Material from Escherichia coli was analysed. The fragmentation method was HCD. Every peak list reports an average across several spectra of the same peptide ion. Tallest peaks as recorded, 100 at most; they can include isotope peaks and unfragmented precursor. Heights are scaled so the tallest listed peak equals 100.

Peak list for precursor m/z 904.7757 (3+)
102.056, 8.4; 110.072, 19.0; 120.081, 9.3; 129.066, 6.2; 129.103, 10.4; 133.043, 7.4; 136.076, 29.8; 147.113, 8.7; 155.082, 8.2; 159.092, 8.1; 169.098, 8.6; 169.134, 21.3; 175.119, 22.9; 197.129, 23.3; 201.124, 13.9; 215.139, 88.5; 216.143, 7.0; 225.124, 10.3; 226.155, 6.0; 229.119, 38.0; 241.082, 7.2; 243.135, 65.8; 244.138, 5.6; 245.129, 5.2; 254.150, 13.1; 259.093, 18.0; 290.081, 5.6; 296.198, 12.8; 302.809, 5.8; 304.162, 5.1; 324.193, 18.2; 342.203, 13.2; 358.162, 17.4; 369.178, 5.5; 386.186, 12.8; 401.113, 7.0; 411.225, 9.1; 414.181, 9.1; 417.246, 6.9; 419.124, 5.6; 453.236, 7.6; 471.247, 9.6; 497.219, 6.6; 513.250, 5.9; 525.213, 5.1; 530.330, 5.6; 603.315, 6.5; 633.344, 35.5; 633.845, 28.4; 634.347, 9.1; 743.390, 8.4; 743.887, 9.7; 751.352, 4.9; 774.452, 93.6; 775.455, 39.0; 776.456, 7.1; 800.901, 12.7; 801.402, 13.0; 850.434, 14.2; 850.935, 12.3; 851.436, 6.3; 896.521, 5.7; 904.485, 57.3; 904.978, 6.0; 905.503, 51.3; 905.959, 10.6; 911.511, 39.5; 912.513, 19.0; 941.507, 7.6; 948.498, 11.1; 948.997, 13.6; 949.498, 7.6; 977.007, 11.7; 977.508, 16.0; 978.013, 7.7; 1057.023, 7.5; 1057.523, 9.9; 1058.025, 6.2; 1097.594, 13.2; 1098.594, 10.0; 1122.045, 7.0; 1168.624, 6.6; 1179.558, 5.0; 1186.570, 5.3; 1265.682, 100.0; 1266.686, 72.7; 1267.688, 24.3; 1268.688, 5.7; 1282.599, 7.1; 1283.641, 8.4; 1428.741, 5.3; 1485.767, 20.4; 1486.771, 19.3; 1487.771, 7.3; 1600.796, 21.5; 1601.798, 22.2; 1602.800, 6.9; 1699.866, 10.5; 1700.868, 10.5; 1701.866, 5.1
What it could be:
#1 EIVEEC(+57.02)GPVVDGYPAWHPFLLER - near certain
Modifications: carbamidomethylation on C6 | Calculated monoisotopic mass: 2711.3054 Da | Matched intensity: 84% | Bonds covered: 19 of 22
Fragment annotation:
175.119: y(1)
304.162: y(2)
417.246: y(3)
530.330: y(4)
774.452: y(6)
911.511: y(7)
1097.594: y(8)
1168.624: y(9)
1265.682: y(10)
633.344: y(10)^2
1428.741: y(11)
1485.767: y(12)
743.390: y(12)^2
1600.796: y(13)
800.901: y(13)^2
1699.866: y(14)
850.434: y(14)^2
948.498: y(16)^2
977.007: y(17)^2
1057.023: y(18)^2
243.135: b(2)
342.203: b(3)
471.247: b(4)
225.124: b(2)-18
324.193: b(3)-18
453.236: b(4)-18
102.056: a(1)
215.139: a(2)
155.082: int. GP
169.098: int. PA
169.134: int. PV-28
197.129: int. PV
201.124: int. VE-28
229.119: int. VE
241.082: int. EE-18
245.129: int. PF
254.150: int. GPV
259.093: int. EE
290.081: int. EC(+57.02)
296.198: int. PVV
358.162: int. VEE
401.113: int. EEC(+57.02)-18
411.225: int. PVVD
414.181: int. C(+57.02)GPV
419.124: int. EEC(+57.02)
110.072: imm H
120.081: imm F
133.043: imm C(cam)
136.076: imm Y
159.092: imm W
216.143: a(2) isotope
244.138: b(2) isotope
633.845: y(10)^2 isotope
634.347: y(10)^2 2nd isotope
743.887: y(12)^2 isotope
775.455: y(6) isotope
776.456: y(6) 2nd isotope
801.402: y(13)^2 isotope
850.935: y(14)^2 isotope
851.436: y(14)^2 2nd isotope
912.513: y(7) isotope
948.997: y(16)^2 isotope
949.498: y(16)^2 2nd isotope
977.508: y(17)^2 isotope
978.013: y(17)^2 2nd isotope
1057.523: y(18)^2 isotope
1058.025: y(18)^2 2nd isotope
1098.594: y(8) isotope
1266.686: y(10) isotope
1267.688: y(10) 2nd isotope
1268.688: y(10) 3rd isotope
1486.771: y(12) isotope
1487.771: y(12) 2nd isotope
1601.798: y(13) isotope
1602.800: y(13) 2nd isotope
1700.868: y(14) isotope
1701.866: y(14) 2nd isotope